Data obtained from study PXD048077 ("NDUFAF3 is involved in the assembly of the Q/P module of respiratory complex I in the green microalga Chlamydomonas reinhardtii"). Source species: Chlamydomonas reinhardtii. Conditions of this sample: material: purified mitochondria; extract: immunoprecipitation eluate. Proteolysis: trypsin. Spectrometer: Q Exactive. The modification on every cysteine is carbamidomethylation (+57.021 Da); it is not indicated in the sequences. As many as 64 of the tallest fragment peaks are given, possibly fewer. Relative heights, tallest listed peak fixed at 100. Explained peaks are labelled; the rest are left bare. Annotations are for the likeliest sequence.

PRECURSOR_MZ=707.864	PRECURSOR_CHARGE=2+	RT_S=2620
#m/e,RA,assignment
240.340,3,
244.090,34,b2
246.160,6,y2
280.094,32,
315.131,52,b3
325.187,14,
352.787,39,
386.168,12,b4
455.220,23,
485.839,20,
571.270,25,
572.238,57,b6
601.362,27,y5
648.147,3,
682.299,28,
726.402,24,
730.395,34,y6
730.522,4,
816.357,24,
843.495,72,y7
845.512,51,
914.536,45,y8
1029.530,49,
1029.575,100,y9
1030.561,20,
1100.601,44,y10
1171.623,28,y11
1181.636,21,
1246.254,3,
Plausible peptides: {"DQAADALELLEAR": 0.99}
Modified residues: none
Elemental formula: C59H99N17O23
Monoisotopic mass: 1413.7100 Da
Explained intensity: 57%
Cleavages seen: 8 of 12
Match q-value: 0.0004
From protein: Pentacotripeptide-repeat region of PRORP domain-containing protein (CHLRE_09g412150v5, A0A2K3DFQ8)
Residues: 541-553
Protein's organism: Chlamydomonas reinhardtii
Order taken from the database: D1-Q2, L9-E11, A12-R13